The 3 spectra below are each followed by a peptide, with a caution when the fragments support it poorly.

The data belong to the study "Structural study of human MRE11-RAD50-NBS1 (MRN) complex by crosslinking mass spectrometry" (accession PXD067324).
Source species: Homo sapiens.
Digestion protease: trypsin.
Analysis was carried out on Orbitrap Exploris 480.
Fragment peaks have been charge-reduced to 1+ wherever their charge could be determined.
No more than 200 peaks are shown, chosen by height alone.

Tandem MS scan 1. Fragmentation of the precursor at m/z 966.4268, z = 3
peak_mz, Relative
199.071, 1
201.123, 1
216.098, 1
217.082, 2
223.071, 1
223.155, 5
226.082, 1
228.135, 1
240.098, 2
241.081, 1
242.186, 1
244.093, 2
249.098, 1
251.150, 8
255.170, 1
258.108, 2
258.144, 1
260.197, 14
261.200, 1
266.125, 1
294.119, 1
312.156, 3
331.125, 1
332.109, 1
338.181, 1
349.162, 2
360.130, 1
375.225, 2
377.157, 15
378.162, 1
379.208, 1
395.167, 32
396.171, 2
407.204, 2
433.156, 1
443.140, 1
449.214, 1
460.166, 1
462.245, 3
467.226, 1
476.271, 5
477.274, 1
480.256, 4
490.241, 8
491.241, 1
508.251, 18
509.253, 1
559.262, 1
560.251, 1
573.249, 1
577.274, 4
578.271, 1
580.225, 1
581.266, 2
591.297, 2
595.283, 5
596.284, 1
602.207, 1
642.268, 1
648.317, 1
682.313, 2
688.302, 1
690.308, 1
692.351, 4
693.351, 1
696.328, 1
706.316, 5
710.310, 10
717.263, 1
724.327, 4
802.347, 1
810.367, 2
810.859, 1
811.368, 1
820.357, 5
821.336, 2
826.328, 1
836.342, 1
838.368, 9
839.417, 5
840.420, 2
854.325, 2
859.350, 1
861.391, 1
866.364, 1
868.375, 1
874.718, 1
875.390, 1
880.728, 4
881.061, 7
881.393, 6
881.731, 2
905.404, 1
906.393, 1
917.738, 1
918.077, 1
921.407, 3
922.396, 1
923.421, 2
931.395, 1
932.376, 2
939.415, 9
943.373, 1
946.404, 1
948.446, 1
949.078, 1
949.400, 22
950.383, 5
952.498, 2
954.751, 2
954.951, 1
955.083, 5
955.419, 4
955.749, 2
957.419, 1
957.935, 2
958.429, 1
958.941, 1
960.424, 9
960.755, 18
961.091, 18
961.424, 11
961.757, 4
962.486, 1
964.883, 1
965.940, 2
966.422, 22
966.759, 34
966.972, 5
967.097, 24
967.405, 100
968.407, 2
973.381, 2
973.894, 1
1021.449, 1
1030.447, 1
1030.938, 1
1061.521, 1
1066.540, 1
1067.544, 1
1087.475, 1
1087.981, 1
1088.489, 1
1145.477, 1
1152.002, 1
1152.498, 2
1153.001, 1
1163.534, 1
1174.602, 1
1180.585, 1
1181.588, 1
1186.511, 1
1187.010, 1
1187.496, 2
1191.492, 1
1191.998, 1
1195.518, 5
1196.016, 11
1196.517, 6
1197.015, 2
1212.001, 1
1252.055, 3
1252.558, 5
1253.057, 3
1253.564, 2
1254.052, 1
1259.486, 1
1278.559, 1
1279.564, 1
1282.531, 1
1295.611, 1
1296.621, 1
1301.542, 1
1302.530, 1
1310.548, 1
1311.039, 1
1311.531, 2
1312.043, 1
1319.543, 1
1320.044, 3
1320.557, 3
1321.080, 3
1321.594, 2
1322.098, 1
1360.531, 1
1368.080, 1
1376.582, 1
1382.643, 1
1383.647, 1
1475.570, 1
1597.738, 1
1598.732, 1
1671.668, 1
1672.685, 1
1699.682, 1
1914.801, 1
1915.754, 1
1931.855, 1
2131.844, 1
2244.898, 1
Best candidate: no reliable match

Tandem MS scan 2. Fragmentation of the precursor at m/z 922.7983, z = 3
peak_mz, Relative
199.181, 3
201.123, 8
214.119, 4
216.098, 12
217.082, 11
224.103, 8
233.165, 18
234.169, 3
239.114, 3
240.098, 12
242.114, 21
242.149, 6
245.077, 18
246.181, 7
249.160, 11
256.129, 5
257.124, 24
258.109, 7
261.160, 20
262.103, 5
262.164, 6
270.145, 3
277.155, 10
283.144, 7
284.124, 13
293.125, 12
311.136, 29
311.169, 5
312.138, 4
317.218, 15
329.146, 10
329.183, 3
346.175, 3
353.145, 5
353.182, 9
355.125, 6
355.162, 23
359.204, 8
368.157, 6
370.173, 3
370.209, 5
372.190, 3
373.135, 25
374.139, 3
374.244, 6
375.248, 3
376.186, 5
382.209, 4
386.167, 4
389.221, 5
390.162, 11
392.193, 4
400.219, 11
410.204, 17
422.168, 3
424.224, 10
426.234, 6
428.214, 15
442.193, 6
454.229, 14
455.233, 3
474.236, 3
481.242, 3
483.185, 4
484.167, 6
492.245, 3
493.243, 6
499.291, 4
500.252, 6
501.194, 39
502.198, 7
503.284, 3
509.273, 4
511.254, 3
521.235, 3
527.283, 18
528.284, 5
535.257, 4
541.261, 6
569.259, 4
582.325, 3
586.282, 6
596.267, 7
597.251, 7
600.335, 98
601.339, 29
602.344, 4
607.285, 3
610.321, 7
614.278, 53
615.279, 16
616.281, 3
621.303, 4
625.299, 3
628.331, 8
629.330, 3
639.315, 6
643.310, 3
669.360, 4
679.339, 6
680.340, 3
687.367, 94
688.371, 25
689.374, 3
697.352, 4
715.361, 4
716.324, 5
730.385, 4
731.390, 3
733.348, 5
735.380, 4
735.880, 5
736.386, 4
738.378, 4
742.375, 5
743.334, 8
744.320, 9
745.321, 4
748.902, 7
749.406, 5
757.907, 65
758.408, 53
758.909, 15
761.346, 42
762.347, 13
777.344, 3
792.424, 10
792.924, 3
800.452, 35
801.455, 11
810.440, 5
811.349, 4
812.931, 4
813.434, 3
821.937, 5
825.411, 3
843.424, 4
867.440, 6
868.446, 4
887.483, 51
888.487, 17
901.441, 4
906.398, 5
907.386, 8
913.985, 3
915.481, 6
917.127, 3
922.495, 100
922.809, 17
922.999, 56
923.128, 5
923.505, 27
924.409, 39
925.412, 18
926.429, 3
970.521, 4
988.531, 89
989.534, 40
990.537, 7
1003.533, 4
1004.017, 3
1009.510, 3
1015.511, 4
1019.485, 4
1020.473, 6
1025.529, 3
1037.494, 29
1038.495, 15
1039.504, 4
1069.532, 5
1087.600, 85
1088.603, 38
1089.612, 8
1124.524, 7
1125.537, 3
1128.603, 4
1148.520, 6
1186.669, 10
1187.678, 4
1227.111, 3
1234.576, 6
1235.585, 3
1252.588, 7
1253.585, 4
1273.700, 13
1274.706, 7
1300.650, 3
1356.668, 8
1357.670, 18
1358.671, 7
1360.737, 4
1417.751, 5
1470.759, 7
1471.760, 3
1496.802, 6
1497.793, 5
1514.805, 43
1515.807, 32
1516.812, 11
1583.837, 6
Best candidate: N[Deamidated]EQQLFYISQPGSSVVTSLSPGEAVK (90%)
Monoisotopic mass: 2765.3760 Da; Precursor error: -1.0 ppm; Explained intensity: 74%; Cleavages seen: 22 of 25; Organism: Homo sapiens; Residues the ladder does not order: N1-E2, G22-E23, V25-K26
Matched peaks: {"201.123": "internal IS", "216.098": "internal SQ", "217.082": "a(2)", "224.103": "internal PGS-H2O", "233.165": "internal LF-CO", "234.169": "internal LF-CO iso1", "240.098": "internal EQ-H2O", "242.114": "internal PGS", "242.149": "internal QL", "245.077": "b(2)", "246.181": "y(2)", "249.160": "internal YI-CO", "257.124": "internal QQ", "258.109": "internal EQ", "261.160": "internal LF", "262.164": "internal LF iso1", "277.155": "internal YI", "283.144": "internal FY-CO", "284.124": "internal PGE", "311.136": "internal FY", "311.169": "internal ISQ-H2O", "312.138": "internal FY iso1", "317.218": "y(3)", "329.146": "internal PGSS", "329.183": "internal ISQ", "355.125": "b(3)-H2O", "355.162": "internal PGEA", "368.157": "internal EQQ-H2O", "370.173": "internal SQPG", "370.209": "internal QQL", "373.135": "b(3)", "374.139": "b(3) iso1", "386.167": "internal EQQ", "389.221": "internal QLF", "424.224": "internal LFY", "426.234": "internal ISQP", "428.214": "internal PGSSV", "454.229": "internal PGEAV", "455.233": "internal PGEAV iso1", "483.185": "b(4)-H2O", "484.167": "b(4)-NH3", "492.245": "internal YISQ", "501.194": "b(4)", "502.198": "b(4) iso1", "503.284": "y(5)", "511.254": "internal FYIS", "527.283": "internal PGSSVV", "528.284": "internal PGSSVV iso1", "582.325": "y(6)-H2O", "586.282": "a(5)", "596.267": "b(5)-H2O", "597.251": "b(5)-NH3", "600.335": "y(6)", "601.339": "y(6) iso1", "602.344": "y(6) iso2", "614.278": "b(5)", "615.279": "b(5) iso1", "616.281": "b(5) iso2", "669.360": "y(7)-H2O", "687.367": "y(7)", "688.371": "y(7) iso1", "689.374": "y(7) iso2", "733.348": "a(6)", "743.334": "b(6)-H2O", "744.320": "b(6)-NH3", "745.321": "b(6)-NH3 iso1", "748.902": "y(16)-H2O²⁺", "749.406": "y(16)-H2O²⁺ iso1", "757.907": "y(16)²⁺", "758.408": "y(16)²⁺ iso1", "758.909": "y(16)²⁺ iso2", "761.346": "b(6)", "762.347": "b(6) iso1", "800.452": "y(8)", "801.455": "y(8) iso1", "812.931": "y(17)-H2O²⁺", "813.434": "y(17)-H2O²⁺ iso1", "821.937": "y(17)²⁺", "887.483": "y(9)", "888.487": "y(9) iso1", "906.398": "b(7)-H2O", "907.386": "b(7)-NH3", "917.127": "p-NH3³⁺", "924.409": "b(7)", "925.412": "b(7) iso1", "970.521": "y(10)-H2O", "988.531": "y(10)", "989.534": "y(10) iso1", "990.537": "y(10) iso2", "1003.533": "y(20)²⁺", "1019.485": "b(8)-H2O", "1020.473": "b(8)-NH3", "1037.494": "b(8)", "1038.495": "b(8) iso1", "1039.504": "b(8) iso2", "1087.600": "y(11)", "1088.603": "y(11) iso1", "1089.612": "y(11) iso2", "1124.524": "b(9)", "1125.537": "b(9) iso1", "1186.669": "y(12)", "1187.678": "y(12) iso1", "1234.576": "b(10)-H2O", "1235.585": "b(10)-H2O iso1", "1252.588": "b(10)", "1253.585": "b(10) iso1", "1273.700": "y(13)", "1274.706": "y(13) iso1", "1360.737": "y(14)", "1417.751": "y(15)", "1496.802": "y(16)-H2O", "1497.793": "y(16)-H2O iso1", "1514.805": "y(16)", "1515.807": "y(16) iso1", "1516.812": "y(16) iso2"}

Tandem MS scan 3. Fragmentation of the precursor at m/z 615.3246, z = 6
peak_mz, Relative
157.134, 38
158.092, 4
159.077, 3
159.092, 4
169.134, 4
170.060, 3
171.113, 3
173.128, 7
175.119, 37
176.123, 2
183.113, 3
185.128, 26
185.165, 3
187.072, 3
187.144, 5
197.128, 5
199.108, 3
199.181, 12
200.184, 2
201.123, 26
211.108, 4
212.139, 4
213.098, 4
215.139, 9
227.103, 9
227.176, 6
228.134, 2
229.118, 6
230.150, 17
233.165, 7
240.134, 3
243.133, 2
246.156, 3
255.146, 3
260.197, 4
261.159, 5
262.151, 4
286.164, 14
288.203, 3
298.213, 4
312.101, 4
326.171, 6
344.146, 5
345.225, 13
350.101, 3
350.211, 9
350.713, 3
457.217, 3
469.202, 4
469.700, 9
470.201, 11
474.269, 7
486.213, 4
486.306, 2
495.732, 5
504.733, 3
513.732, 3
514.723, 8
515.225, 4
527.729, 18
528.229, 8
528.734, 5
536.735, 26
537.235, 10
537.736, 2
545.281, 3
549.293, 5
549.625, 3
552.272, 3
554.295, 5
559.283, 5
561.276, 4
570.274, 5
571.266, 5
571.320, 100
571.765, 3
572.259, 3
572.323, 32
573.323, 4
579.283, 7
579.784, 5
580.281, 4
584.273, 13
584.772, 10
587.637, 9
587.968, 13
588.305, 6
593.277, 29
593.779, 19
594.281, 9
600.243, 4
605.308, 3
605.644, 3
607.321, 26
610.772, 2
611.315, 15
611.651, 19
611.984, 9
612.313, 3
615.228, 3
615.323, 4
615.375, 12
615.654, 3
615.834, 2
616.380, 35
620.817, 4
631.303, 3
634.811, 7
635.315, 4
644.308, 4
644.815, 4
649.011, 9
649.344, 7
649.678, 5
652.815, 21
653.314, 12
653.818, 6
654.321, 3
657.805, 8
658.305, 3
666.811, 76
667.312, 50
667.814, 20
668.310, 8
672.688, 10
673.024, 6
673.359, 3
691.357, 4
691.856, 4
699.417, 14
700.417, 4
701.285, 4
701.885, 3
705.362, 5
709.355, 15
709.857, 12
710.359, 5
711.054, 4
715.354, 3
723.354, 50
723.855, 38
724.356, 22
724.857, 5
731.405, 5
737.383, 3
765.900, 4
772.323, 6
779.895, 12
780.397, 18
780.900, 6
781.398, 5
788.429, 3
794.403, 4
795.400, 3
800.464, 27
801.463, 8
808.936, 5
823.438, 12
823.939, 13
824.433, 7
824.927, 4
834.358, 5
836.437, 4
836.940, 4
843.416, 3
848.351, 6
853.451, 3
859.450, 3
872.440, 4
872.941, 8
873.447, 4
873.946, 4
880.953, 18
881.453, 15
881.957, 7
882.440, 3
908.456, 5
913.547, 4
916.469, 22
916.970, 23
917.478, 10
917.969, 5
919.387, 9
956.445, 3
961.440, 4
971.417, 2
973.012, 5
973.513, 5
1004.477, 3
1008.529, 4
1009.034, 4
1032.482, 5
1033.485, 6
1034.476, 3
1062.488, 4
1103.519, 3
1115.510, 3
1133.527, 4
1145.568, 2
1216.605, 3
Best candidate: ISM[Oxidation]DHPHHTLFIILALAN[Deamidated]ANRDEFLTKPEVAR (80%); or ISM[Oxidation]DHPHHTLFIILALANAN[Deamidated]RDEFLTKPEVAR (10%)
The site of the modification is ambiguous.
Organism: Homo sapiens
Matched peaks (best match): {"157.134": "internal LA-CO", "158.092": "y(1)-NH3", "159.077": "internal AN[Deamidated]-CO", "171.113": "internal VA", "173.128": "a(2)", "175.119": "y(1)", "176.123": "y(1) iso1", "183.113": "b(2)-H2O", "185.128": "internal LA", "187.072": "internal AN[Deamidated]", "187.144": "internal TL-CO", "197.128": "internal TL-H2O", "199.108": "internal PE-CO", "199.181": "internal II-CO", "200.184": "internal II-CO iso1", "201.123": "b(2)", "211.108": "internal EV-H2O", "212.139": "internal TK-H2O", "215.139": "internal TL", "227.103": "internal PE", "227.176": "internal II", "229.118": "internal EV", "230.150": "internal TK", "233.165": "internal LF-CO", "246.156": "y(2)", "261.159": "internal LF", "286.164": "y(5)²⁺", "298.213": "internal ILA", "326.171": "internal PEV", "345.225": "y(3)", "350.101": "internal SM[Oxidation]D", "350.211": "y(6)²⁺", "350.713": "y(6)²⁺ iso1", "457.217": "internal N[Deamidated]ANR", "474.269": "y(4)", "486.213": "b(8)²⁺", "515.225": "internal NRDE", "527.729": "b(9)-H2O²⁺", "528.229": "b(9)-H2O²⁺ iso1", "528.734": "b(9)-H2O²⁺ iso2", "536.735": "b(9)²⁺", "537.235": "b(9)²⁺ iso1", "537.736": "b(9)²⁺ iso2", "549.293": "y(14)³⁺", "549.625": "y(14)³⁺ iso1", "554.295": "y(5)-NH3", "571.320": "y(5)", "572.323": "y(5) iso1", "573.323": "y(5) iso2", "584.273": "b(10)-H2O²⁺", "584.772": "b(10)-H2O²⁺ iso1", "587.637": "y(15)³⁺", "587.968": "y(15)³⁺ iso1", "588.305": "y(15)³⁺ iso2", "593.277": "b(10)²⁺", "593.779": "b(10)²⁺ iso1", "594.281": "b(10)²⁺ iso2", "600.243": "b(5)", "611.315": "y(16)³⁺", "611.651": "y(16)³⁺ iso1", "611.984": "y(16)³⁺ iso2", "612.313": "y(16)³⁺ iso3", "615.323": "p⁶⁺", "649.011": "y(17)³⁺", "649.344": "y(17)³⁺ iso1", "649.678": "y(17)³⁺ iso2", "657.805": "b(11)-H2O²⁺", "658.305": "b(11)-H2O²⁺ iso1", "666.811": "b(11)²⁺", "667.312": "b(11)²⁺ iso1", "667.814": "b(11)²⁺ iso2", "668.310": "b(11)²⁺ iso3", "672.688": "y(18)³⁺", "673.024": "y(18)³⁺ iso1", "673.359": "y(18)³⁺ iso2", "699.417": "y(6)", "700.417": "y(6) iso1", "723.354": "b(12)²⁺", "723.855": "b(12)²⁺ iso1", "724.356": "b(12)²⁺ iso2", "724.857": "b(12)²⁺ iso3", "779.895": "b(13)²⁺", "780.397": "b(13)²⁺ iso1", "780.900": "b(13)²⁺ iso2", "781.398": "b(13)²⁺ iso3", "800.464": "y(7)", "801.463": "y(7) iso1", "823.438": "y(14)²⁺", "823.939": "y(14)²⁺ iso1", "824.433": "y(14)²⁺ iso2", "824.927": "y(14)²⁺ iso3", "834.358": "b(7)", "836.437": "b(14)²⁺", "836.940": "b(14)²⁺ iso1", "872.440": "y(15)-NH3²⁺", "872.941": "y(15)-NH3²⁺ iso1", "873.447": "y(15)-NH3²⁺ iso2", "873.946": "y(15)-NH3²⁺ iso3", "880.953": "y(15)²⁺", "881.453": "y(15)²⁺ iso1", "881.957": "y(15)²⁺ iso2", "913.547": "y(8)", "916.469": "y(16)²⁺", "916.970": "y(16)²⁺ iso1", "917.478": "y(16)²⁺ iso2", "971.417": "b(8)", "973.012": "y(17)²⁺", "973.513": "y(17)²⁺ iso1", "1008.529": "y(18)²⁺", "1009.034": "y(18)²⁺ iso1"}